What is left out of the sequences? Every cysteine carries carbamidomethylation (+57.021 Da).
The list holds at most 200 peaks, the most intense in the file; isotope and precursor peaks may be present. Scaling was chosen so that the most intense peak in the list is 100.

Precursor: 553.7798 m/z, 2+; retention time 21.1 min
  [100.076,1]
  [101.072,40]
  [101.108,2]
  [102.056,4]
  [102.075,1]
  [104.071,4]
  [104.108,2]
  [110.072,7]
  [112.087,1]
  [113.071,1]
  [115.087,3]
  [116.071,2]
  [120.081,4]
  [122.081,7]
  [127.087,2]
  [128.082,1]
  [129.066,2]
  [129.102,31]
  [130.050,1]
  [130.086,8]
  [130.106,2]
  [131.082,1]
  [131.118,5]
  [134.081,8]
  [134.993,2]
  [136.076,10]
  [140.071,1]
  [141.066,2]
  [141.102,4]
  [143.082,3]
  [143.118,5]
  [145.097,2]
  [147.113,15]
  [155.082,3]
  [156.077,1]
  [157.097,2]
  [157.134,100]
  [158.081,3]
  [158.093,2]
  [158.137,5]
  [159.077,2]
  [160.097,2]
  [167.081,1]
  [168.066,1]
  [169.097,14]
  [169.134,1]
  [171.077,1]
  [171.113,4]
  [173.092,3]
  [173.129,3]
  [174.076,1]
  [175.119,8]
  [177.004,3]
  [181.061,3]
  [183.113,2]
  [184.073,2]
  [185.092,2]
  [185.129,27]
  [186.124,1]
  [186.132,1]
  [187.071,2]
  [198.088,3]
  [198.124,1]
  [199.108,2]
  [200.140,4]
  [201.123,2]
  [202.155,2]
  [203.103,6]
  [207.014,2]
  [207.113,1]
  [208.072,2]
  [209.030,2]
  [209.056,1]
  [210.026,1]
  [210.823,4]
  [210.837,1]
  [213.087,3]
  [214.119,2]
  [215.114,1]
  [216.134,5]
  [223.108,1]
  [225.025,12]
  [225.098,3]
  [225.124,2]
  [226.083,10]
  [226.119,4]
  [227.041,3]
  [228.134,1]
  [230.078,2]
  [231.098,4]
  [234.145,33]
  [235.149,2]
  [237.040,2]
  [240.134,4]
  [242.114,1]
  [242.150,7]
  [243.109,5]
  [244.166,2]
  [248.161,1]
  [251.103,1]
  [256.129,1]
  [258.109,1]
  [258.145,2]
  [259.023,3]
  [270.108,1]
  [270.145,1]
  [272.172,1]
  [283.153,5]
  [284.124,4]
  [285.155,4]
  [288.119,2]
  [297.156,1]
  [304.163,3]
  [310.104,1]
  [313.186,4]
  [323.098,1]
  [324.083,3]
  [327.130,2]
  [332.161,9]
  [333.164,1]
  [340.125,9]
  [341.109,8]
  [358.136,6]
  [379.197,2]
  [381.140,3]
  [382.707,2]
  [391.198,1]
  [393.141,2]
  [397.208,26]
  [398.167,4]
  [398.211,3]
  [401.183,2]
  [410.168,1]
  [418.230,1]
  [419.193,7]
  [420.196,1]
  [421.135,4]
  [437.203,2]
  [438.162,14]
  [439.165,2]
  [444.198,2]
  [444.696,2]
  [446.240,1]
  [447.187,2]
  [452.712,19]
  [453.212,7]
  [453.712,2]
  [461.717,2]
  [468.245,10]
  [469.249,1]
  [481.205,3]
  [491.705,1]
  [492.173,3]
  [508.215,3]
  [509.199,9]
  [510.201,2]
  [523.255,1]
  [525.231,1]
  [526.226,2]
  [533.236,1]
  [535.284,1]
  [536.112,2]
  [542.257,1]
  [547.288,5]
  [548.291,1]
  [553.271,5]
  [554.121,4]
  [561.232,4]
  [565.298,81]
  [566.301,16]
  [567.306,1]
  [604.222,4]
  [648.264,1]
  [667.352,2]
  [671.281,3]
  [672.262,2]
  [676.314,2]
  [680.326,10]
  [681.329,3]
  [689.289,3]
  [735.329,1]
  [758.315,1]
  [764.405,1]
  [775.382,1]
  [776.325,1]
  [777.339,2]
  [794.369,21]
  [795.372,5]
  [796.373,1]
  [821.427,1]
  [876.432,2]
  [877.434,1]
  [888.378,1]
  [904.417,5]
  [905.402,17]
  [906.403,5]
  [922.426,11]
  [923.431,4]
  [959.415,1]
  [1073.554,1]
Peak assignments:
y_1 +K	147.113
y_2 +S	234.145
y_3 +Y	397.208
y_4 +A	468.245
y_5 +P	565.298
y_5^2	283.153
y_6 +D	680.326
y_7 +N	794.369
y_8 +Q	922.426
y_8^2	461.717
b_2 +AL	185.129
b_3 +Q	313.186
b_5 +ND	542.257
y_1-H2O	129.102
y_1-NH3	130.086
y_2-H2O	216.134
y_3-H2O	379.197
y_5-H2O	547.288
y_7-NH3	777.339
y_8-H2O	904.417
y_8-NH3	905.402
y_8-H2O^2	452.712
b_5-NH3	525.231
a_2	157.134
internal PA-CO	141.102
internal PA	169.097
internal DP-CO	185.092
internal DP	213.087
internal QN-CO	215.114
internal YS-CO	223.108
internal ND	230.078
internal LQ	242.150
internal QN	243.109
internal YS	251.103
internal DPA	284.124
internal NDP	327.130
internal PAY	332.161
internal QND	358.136
internal NDPA	398.167
internal PAYS	419.193
internal DPAY	447.187
imm Q	101.072
imm K	101.108
imm Y	136.076
imm Q+i	102.075
y_1-H2O+i	130.106
a_2+i	158.137
b_2+i	186.132
y_2+i	235.149
internal PAY+i	333.164
y_3+i	398.211
internal PAYS+i	420.196
y_8-H2O^2+i	453.212
y_8-H2O^2+2i	453.712
y_4+i	469.249
y_5-H2O+i	548.291
y_5+i	566.301
y_5+2i	567.306
y_6+i	681.329
y_7+i	795.372
y_7+2i	796.373
y_8-NH3+i	906.403
y_8+i	923.431
Candidate peptides:
- ALQNDPAYSK [confident, 99%]
Mods: none | Molecular formula: C48H75N13O17 | Theoretical neutral mass: 1105.5404 Da | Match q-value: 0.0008

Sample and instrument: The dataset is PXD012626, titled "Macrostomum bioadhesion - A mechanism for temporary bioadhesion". Sample species: Macrostomum lignano. Sample conditions: strain: DV1. The peptides come from proteins digested with trypsin. Peptides were fragmented with HCD and the spectra were recorded on Q Exactive.